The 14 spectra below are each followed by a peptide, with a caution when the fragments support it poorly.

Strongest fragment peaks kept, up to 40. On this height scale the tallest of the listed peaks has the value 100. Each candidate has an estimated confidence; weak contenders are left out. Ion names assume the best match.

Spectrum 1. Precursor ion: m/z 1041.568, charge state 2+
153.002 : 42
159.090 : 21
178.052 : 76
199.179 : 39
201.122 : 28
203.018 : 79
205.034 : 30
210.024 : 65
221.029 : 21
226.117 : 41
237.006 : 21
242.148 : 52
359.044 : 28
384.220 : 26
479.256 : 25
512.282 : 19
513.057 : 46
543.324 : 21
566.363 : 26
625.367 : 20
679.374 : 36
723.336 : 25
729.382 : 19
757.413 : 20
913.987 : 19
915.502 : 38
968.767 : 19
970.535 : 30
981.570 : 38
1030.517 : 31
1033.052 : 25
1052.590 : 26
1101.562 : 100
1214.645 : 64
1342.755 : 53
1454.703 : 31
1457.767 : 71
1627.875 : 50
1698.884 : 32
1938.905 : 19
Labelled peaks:
y5: 543.324
y9: 915.502
y10: 1030.517
y11: 1101.562
y12: 1214.645
y13: 1342.755
y14: 1457.767
y14^2: 729.382
y16: 1627.875
y17: 1698.884
y18^2: 913.987
y19^2: 970.535
b4: 384.220
b6: 512.282
b7: 625.367
b10: 981.570
b11: 1052.590
precursor-17^2: 1033.052
internal LQ: 242.148
Top hit: AALQAGIDKLADCVGLTLGPR
Match probability: 99%
Competing matches: n/a
Modifications: none

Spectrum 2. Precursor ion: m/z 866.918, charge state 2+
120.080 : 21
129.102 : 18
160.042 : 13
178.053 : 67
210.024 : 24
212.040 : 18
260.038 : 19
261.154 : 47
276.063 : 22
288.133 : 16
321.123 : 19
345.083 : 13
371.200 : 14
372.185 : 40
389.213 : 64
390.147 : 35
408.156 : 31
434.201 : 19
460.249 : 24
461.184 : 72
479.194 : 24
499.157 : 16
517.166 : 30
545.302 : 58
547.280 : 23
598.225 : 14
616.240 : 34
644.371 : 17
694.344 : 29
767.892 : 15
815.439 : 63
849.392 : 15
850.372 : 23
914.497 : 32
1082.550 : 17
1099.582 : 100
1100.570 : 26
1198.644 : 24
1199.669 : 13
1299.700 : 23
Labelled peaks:
y3: 389.213
y5: 545.302
y6: 644.371
y8: 815.439
y9: 914.497
y11: 1099.582
y12: 1198.644
y13: 1299.700
b2: 276.063
y1-18: 129.102
y3-18: 371.200
y3-17: 372.185
y11-17: 1082.550
b3-18: 345.083
b5-18: 517.166
b6-18: 616.240
Top hit: N(deam)C(cam)SATVGQVGNVGVNQK
Match probability: 98%
Competing matches: n/a
Modifications: deamidation on N1 and carbamidomethylation on C2

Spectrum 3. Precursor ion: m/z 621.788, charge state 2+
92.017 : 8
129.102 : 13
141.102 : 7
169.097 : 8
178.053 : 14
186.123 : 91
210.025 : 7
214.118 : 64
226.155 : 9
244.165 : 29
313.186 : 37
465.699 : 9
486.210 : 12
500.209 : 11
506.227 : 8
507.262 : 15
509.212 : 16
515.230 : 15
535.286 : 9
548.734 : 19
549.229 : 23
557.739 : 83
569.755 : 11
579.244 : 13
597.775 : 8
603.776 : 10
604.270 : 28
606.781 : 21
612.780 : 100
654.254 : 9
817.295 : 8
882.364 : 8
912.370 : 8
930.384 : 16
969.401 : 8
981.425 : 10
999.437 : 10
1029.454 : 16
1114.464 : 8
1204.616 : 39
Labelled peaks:
y2: 244.165
y5: 535.286
y7: 817.295
y8: 930.384
y8^2: 465.699
y9: 1029.454
y9^2: 515.230
b2: 214.118
b3: 313.186
b5: 579.244
b8: 912.370
y1-18: 129.102
y2-18: 226.155
y9-18^2: 506.227
a2: 186.123
precursor-18^2: 612.780
Top hit: NVVLDEFGSPK with a calcium ion in place of two protons (+37.947 Da); the site is not settled
Match probability: 90%
Competing matches: n/a

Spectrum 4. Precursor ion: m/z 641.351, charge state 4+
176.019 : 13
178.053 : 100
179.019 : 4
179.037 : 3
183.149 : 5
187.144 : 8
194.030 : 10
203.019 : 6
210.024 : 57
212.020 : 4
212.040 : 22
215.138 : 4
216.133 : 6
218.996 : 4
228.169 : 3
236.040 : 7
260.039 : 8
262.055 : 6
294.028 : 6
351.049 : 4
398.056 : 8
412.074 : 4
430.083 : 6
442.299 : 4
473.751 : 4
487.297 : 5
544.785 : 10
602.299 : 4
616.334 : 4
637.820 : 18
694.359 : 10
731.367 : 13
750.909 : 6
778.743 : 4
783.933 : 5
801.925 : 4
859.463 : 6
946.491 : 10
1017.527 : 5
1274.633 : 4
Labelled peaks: -
Top hit: unassigned

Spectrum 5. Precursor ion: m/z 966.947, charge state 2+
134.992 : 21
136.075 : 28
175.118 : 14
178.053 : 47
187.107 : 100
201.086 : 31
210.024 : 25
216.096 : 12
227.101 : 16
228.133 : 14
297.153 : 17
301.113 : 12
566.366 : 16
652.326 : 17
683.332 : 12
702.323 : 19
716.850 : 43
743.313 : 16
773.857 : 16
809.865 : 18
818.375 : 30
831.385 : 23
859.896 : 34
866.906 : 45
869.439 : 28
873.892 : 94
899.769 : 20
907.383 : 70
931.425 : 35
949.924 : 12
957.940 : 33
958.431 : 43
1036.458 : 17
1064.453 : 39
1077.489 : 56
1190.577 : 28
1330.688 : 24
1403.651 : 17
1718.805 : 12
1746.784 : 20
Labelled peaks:
y2: 187.107
y8: 907.383
y10: 1077.489
y11: 1190.577
b2: 201.086
b8: 743.313
b14: 1403.651
b17: 1746.784
y3-18: 297.153
precursor-18^2: 957.940
precursor-17^2: 958.431
internal AGGD: 301.113
Top hit: AEAGGDELLGLPLESQQPA and a calcium ion in place of two protons (+37.947 Da), position not fixed by the fragments
Match probability: 40%
Competing matches: n/a

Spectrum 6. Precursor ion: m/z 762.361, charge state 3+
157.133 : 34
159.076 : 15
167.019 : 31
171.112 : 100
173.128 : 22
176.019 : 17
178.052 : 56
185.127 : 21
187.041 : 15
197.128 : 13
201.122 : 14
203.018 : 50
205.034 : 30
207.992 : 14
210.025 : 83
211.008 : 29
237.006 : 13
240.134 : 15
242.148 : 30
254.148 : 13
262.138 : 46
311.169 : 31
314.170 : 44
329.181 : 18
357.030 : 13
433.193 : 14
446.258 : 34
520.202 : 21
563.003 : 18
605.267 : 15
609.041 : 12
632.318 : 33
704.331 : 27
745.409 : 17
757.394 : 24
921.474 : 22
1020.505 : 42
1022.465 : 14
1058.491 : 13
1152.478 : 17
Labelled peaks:
y2: 262.138
y4: 446.258
y6: 632.318
y7: 745.409
y10: 1020.505
y20^2: 1022.465
b2: 171.112
b3: 242.148
b4: 329.181
b12: 1152.478
b4-18: 311.169
Top hit: AVASISAGNDDLIGSMIADAIDK, carrying a calcium ion in place of two protons (+37.947 Da) at an undetermined site
Match probability: 40%
Competing matches: n/a

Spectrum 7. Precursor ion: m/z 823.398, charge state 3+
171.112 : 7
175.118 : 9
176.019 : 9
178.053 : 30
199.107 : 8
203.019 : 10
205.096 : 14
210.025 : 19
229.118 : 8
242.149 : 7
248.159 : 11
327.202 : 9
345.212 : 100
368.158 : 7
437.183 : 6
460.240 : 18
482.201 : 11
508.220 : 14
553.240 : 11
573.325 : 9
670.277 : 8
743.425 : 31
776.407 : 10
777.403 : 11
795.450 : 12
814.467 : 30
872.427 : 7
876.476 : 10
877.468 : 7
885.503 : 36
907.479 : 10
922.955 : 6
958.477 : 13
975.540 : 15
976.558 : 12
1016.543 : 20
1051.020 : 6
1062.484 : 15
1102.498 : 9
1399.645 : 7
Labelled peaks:
y2: 248.159
y3: 345.212
y4: 460.240
y5: 573.325
y7: 743.425
y8: 814.467
y9: 885.503
y10: 1016.543
y16^2: 872.427
y17^2: 922.955
y18^2: 958.477
y20^2: 1051.020
b2: 205.096
b3: 368.158
b4: 482.201
b5: 553.240
b12^2: 670.277
b20^2: 1062.484
y3-18: 327.202
b21-17^2: 1102.498
internal GI: 171.112
internal PT: 199.107
internal DL: 229.118
internal AGI: 242.149
Top hit: FGYNAATGKYEDLMAAGIIDPTK with a sodium ion in place of a proton (+21.982 Da) (unlocalised)
Match probability: 90%
Competing matches: n/a

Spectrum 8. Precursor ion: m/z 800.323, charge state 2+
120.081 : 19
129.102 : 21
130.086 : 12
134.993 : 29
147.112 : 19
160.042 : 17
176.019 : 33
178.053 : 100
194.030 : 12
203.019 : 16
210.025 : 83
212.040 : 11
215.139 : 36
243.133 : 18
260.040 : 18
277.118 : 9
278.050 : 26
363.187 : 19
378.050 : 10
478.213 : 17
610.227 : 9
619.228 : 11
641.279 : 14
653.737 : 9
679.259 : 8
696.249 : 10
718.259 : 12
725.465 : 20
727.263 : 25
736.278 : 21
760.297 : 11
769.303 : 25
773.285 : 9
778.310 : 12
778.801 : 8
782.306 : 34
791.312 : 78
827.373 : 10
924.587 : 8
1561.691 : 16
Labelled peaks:
y1: 147.112
y3: 363.187
y4: 478.213
y5: 641.279
y7: 827.373
y11^2: 679.259
b2: 243.133
y1-18: 129.102
y1-17: 130.086
a2: 215.139
precursor-18^2: 791.312
imm F: 120.081
Top hit: ELFETDSVYDSEK with a calcium ion in place of two protons (+37.947 Da) (unlocalised)
Match probability: 90%
Competing matches: n/a

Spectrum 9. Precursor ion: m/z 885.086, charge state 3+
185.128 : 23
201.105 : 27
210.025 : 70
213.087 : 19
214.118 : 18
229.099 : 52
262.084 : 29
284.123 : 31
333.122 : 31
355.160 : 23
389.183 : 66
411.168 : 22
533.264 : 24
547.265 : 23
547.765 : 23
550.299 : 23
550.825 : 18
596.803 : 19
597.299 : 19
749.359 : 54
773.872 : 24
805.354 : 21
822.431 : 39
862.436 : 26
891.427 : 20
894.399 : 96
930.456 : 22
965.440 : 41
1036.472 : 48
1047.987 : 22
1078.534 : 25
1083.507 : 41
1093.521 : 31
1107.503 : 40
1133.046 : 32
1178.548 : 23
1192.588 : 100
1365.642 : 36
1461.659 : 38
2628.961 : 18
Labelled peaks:
y4: 389.183
y9: 894.399
y10: 965.440
y11: 1036.472
y12: 1107.503
y13: 1178.548
y16: 1461.659
b5: 550.299
b8: 930.456
b9: 1093.521
b9^2: 547.265
b10: 1192.588
b10^2: 596.803
b14^2: 773.872
b20^2: 1047.987
b21^2: 1083.507
b22^2: 1133.046
internal PM-28: 201.105
internal PD: 213.087
internal AAA: 214.118
internal PM: 229.099
internal PDA: 284.123
internal PDAA: 355.160
b9^2 M+1: 547.765
b10^2 M+1: 597.299
Top hit: AVEIHHGWYVPDAAAAAPSEAVPMAA, carrying a sodium ion in place of a proton (+21.982 Da) at an undetermined site
Match probability: 40%
Competing matches: n/a

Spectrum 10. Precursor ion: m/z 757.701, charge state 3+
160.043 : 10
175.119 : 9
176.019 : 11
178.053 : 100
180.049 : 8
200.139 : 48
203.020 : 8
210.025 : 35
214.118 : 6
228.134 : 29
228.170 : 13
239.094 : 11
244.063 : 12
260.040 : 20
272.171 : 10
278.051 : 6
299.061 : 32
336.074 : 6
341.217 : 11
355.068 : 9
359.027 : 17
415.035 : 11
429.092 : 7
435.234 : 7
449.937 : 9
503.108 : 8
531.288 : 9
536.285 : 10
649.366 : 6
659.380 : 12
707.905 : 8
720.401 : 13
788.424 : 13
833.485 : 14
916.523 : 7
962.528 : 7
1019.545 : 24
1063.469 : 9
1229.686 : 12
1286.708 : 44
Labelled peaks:
y1: 175.119
y4: 531.288
y5: 659.380
y6: 788.424
y7: 916.523
b2: 228.134
b3: 341.217
b9: 1063.469
a2: 200.139
Top hit: NLIEQAEQDYEKEKLNER and a sodium ion in place of a proton (+21.982 Da), position not fixed by the fragments
Match probability: 40%
Competing matches: n/a

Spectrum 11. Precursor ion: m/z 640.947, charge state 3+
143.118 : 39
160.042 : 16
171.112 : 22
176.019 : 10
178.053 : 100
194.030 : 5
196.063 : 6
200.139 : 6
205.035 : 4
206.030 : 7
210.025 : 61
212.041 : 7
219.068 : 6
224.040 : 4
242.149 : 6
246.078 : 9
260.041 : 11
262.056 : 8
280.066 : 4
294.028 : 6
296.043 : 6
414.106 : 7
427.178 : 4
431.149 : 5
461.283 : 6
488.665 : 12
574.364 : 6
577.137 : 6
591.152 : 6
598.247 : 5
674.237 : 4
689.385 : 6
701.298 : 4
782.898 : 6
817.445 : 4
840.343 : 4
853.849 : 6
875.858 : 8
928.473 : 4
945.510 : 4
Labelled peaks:
y4: 461.283
y5: 574.364
y6: 689.385
y7: 817.445
y8: 945.510
y12^2: 701.298
y14^2: 840.343
y15^2: 875.858
b2: 171.112
b3: 242.149
y8-17: 928.473
y10-18^2: 598.247
a2: 143.118
Top hit: GLAYDTSDDQQDITRGK, carrying a calcium ion in place of two protons (+37.947 Da) at an undetermined site
Match probability: 90%
Competing matches: n/a

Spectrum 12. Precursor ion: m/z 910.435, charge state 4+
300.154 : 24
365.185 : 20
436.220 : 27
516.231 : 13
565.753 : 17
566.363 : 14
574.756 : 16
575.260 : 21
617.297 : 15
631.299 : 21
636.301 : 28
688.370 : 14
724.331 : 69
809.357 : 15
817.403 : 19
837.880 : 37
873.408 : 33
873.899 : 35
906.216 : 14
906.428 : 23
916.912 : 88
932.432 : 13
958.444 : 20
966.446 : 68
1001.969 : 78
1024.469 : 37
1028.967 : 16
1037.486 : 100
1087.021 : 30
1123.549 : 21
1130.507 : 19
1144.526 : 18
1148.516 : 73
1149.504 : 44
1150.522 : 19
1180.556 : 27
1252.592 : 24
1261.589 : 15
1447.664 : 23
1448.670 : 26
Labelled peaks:
y3: 365.185
y4: 436.220
y6: 636.301
y10: 1024.469
y11: 1123.549
y12: 1252.592
y15^2: 809.357
y16^2: 837.880
y17^2: 873.408
y18^2: 916.912
y19^2: 966.446
y20^2: 1001.969
y21^2: 1037.486
y22^2: 1087.021
y23^2: 1144.526
y21-17^2: 1028.967
internal LAD: 300.154
Top hit: LM(ox)SKEVEDSELADVAAVSAGNNHEVGSMIAEAMSK with an M+3 precursor
Match probability: 60%
Competing matches: LMSKEVEDSELADVAAVSAGNNH(ox)EVGSMIAEAMSK with an M+3 precursor (confidence 30%)

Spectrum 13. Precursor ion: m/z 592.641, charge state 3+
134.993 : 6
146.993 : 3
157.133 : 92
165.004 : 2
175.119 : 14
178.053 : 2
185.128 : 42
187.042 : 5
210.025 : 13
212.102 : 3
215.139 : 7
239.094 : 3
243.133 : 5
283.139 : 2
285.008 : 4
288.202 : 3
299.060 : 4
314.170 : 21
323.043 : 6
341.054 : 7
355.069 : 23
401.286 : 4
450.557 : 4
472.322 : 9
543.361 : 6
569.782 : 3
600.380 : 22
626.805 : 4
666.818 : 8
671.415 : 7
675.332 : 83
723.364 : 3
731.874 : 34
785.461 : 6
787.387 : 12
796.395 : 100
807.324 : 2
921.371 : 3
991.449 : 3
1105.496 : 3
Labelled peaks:
y1: 175.119
y2: 288.202
y3: 401.286
y4: 472.322
y5: 543.361
y6: 600.380
y7: 671.415
y8: 785.461
y11^2: 569.782
y12^2: 626.805
y13^2: 675.332
y14^2: 731.874
y15^2: 796.395
b2: 185.128
b3: 314.170
b9: 991.449
b10: 1105.496
y13-17^2: 666.818
y14-17^2: 723.364
y15-18^2: 787.387
a2: 157.133
internal PN: 212.102
internal IE-28: 215.139
internal IE: 243.133
internal PNA: 283.139
Top hit: AIELPNAMENAGAALIR with a sodium ion in place of a proton (+21.982 Da) (unlocalised)
Match probability: 90%
Competing matches: n/a

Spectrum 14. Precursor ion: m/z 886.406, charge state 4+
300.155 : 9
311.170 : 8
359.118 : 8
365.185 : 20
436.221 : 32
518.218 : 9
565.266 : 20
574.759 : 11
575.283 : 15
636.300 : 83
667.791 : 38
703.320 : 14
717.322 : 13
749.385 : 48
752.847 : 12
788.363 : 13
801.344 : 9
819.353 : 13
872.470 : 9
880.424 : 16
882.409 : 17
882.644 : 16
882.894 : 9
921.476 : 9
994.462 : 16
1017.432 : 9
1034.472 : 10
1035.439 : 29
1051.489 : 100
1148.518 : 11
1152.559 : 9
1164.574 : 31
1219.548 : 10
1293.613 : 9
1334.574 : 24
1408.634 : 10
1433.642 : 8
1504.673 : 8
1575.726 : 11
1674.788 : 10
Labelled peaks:
y3: 365.185
y4: 436.221
y5: 565.266
y6: 636.300
y7: 749.385
b5: 575.283
b7: 819.353
b9^2: 518.218
b10: 1148.518
b10^2: 574.759
b11: 1219.548
b12: 1334.574
b12^2: 667.791
b13: 1433.642
b13^2: 717.322
b14: 1504.673
b14^2: 752.847
b15: 1575.726
b15^2: 788.363
b16: 1674.788
b7-18: 801.344
internal LAD: 300.155
internal NDE: 359.118
Top hit: MSKEVEDSELADVAAVSAGNNDEIGNM(ox)IAEAMSK with an M+1 precursor
Match probability: 85%
Competing matches: n/a
Modifications: oxidation on M27 | Protein match: Chaperonin 60 subunit beta 1, chloroplastic (CPN60B1, P21240)

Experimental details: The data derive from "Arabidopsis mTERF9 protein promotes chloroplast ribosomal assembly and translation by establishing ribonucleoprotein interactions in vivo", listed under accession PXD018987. Sample organism: Arabidopsis thaliana. Digestion enzyme: trypsin. Spectra were acquired on Q Exactive.